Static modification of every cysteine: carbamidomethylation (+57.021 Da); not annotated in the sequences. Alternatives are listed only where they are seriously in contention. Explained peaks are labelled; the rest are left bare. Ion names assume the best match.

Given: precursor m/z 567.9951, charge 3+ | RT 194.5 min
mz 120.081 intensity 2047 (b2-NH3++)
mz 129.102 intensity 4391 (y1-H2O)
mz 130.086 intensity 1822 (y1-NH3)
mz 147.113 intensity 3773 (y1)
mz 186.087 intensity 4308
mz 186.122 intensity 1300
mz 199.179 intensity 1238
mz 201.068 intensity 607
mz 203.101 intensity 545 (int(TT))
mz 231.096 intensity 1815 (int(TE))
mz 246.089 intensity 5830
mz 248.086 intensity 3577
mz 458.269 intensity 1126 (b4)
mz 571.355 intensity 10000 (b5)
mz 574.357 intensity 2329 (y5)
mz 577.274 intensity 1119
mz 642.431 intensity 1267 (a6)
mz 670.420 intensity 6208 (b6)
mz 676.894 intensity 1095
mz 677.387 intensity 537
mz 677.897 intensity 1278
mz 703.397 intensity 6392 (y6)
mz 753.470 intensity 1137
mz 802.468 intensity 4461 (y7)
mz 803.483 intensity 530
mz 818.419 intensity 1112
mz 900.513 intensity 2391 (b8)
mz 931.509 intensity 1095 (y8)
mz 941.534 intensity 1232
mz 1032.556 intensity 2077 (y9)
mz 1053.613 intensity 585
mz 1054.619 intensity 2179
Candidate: RVTTLVTEVESNLLK, probability 99%
Modified residues: none
Molecular formula: C74H132N20O25
Calculated monoisotopic mass: 1700.9672 Da
Source protein: Protein phosphatase CheZ (cheZ, Q88EW3)
Organism: Pseudomonas putida

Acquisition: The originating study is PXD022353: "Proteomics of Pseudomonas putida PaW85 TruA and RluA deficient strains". Taxon: Pseudomonas putida KT2440. The sample: strain: PaW85 (KT2440 isogenic); material: whole cells; genotype: wild type; medium: M9 glucose + casamino acids; time: mid-log phase. The digestion used trypsin. What were the spectra measured on? LTQ Orbitrap XL.